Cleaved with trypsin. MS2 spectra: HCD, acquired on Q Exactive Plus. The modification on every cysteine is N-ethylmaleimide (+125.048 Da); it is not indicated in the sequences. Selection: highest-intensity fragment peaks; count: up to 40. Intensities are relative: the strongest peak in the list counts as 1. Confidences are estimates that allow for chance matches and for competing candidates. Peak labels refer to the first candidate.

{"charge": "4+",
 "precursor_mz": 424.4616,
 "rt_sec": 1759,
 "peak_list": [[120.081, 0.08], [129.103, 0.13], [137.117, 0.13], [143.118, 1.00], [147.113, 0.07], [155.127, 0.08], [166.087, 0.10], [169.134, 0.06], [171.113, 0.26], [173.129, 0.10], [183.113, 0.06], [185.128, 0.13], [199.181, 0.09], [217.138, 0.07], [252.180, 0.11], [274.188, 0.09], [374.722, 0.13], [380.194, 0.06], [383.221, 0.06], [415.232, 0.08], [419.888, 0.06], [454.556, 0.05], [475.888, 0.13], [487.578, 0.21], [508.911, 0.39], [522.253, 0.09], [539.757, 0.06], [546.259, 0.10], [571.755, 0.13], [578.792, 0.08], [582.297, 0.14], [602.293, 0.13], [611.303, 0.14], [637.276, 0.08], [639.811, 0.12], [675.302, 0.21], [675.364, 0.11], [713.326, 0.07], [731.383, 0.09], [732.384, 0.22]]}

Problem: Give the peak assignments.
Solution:
137.117 → y1-18
143.118 → a2
155.127 → y1
171.113 → b2
252.180 → y2
383.221 → y3
475.888 → y12^3
508.911 → y13^3
582.297 → y10^2
639.811 → y11^2
713.326 → y12^2

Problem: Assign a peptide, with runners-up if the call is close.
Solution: GLVM[+15.9949]DHGAR[+10.0083]HPDMPK[+8.0142]
Match probability: 98%

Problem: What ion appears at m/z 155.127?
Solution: Peak m/z 155.127 -> y1: the last residue (K), charge 1+.

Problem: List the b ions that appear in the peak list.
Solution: b2.

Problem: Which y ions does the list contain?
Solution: y1, y2, y3, y10, y11, y12 and y13.

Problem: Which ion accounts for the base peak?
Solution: Ion: a2. m/z: 143.118. Corresponds to the first 2 residues (GL), charge 1+, minus CO.